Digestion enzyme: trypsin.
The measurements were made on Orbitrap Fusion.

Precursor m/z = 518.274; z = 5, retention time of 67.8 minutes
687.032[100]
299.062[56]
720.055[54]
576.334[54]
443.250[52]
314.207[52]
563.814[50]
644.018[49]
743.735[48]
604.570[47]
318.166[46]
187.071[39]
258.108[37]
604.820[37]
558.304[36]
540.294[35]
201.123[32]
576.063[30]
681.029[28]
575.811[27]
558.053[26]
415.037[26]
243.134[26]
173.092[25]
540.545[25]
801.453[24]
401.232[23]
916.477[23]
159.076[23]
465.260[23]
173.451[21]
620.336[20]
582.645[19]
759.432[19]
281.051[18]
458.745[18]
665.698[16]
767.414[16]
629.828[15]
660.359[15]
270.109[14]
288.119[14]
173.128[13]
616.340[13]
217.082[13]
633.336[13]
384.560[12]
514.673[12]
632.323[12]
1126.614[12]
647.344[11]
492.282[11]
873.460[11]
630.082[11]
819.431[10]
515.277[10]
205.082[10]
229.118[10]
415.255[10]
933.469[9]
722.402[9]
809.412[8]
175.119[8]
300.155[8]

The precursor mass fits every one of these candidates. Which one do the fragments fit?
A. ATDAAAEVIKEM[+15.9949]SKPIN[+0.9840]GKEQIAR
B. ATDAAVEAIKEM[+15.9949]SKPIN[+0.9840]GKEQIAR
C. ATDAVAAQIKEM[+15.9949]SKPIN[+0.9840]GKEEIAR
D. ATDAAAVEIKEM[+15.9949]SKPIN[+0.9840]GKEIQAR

The answer is B. Matching the b and y ions to the spectrum gives 17 for A, 19 for B, 6 for C and 17 for D.

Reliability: 0.99
Identified fragments:
- 173.09: b2
- 175.12: y1
- 258.11: internal DAA
- 270.11: b3-H2O
- 288.12: b3
- 300.16: internal AVE
- 401.23: y7^2
- 458.75: y8^2
- 514.67: precursor-H2O^5
- 563.81: y10^2
- 582.65: y15^3
- 616.34: y5
- 620.34: y16^3
- 644.02: y17^3
- 687.03: y18^3
- 720.06: y19^3
- 743.74: y20^3
- 767.41: y21^3
- 801.45: y7
- 809.41: y14^2
- 873.46: y15^2
- 916.48: y8
- 1126.61: y10